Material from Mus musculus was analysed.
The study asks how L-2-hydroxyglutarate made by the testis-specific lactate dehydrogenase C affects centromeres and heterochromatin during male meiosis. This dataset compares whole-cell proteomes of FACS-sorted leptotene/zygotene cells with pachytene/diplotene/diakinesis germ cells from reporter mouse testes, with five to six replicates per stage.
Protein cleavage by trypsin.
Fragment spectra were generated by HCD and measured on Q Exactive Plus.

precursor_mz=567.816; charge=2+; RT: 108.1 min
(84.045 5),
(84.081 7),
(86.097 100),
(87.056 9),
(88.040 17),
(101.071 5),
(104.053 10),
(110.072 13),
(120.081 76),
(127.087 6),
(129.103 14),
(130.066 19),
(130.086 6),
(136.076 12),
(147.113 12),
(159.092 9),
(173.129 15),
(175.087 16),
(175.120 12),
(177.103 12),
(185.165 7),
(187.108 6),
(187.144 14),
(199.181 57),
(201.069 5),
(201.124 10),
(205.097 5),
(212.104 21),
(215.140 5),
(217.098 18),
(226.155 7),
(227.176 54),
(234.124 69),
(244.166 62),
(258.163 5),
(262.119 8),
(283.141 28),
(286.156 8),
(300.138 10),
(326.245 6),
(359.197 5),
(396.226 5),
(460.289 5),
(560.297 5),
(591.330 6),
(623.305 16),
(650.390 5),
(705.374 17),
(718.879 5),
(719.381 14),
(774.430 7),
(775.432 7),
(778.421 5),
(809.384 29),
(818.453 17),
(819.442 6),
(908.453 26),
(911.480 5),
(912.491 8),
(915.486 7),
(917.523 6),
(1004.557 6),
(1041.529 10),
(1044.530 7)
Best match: LLVWTYDPK
Probability correct: 0.99
Mods: none; Chemical formula: C56H83N11O14; Intensity explained: 43%; Bonds covered: 6 of 8; Protein's organism: Mus musculus; Measured neutral mass: 1133.617 Da
Peak identities:
(84.045 5) (?),
(84.081 7) (imm K-NH3),
(86.097 100) (imm L/I),
(87.056 9) (?),
(88.040 17) (imm D),
(101.071 5) (?),
(104.053 10) (?),
(110.072 13) (?),
(120.081 76) (?),
(127.087 6) (?),
(129.103 14) (y1-H2O),
(130.066 19) (?),
(130.086 6) (y1-NH3),
(136.076 12) (imm Y),
(147.113 12) (y1),
(159.092 9) (imm W),
(173.129 15) (?),
(175.087 16) (?),
(175.120 12) (?),
(177.103 12) (?),
(185.165 7) (?),
(187.108 6) (?),
(187.144 14) (?),
(199.181 57) (a2),
(201.069 5) (?),
(201.124 10) (?),
(205.097 5) (?),
(212.104 21) (?),
(215.140 5) (?),
(217.098 18) (?),
(226.155 7) (y2-H2O),
(227.176 54) (b2),
(234.124 69) (?),
(244.166 62) (y2),
(258.163 5) (?),
(262.119 8) (?),
(283.141 28) (?),
(286.156 8) (?),
(300.138 10) (?),
(326.245 6) (b3),
(359.197 5) (y3),
(396.226 5) (?),
(460.289 5) (?),
(560.297 5) (?),
(591.330 6) (?),
(623.305 16) (y5),
(650.390 5) (?),
(705.374 17) (?),
(718.879 5) (?),
(719.381 14) (?),
(774.430 7) (?),
(775.432 7) (?),
(778.421 5) (?),
(809.384 29) (y6),
(818.453 17) (?),
(819.442 6) (?),
(908.453 26) (y7),
(911.480 5) (?),
(912.491 8) (?),
(915.486 7) (?),
(917.523 6) (?),
(1004.557 6) (?),
(1041.529 10) (?),
(1044.530 7) (?)
Likely co-fragmented peptide: MSVLNMVVSR [z=2] - 175.120 = y1, 460.289 = y4, 591.330 = y5, 705.374 = y6, 818.453 = y7, 917.523 = y8, 1004.557 = y9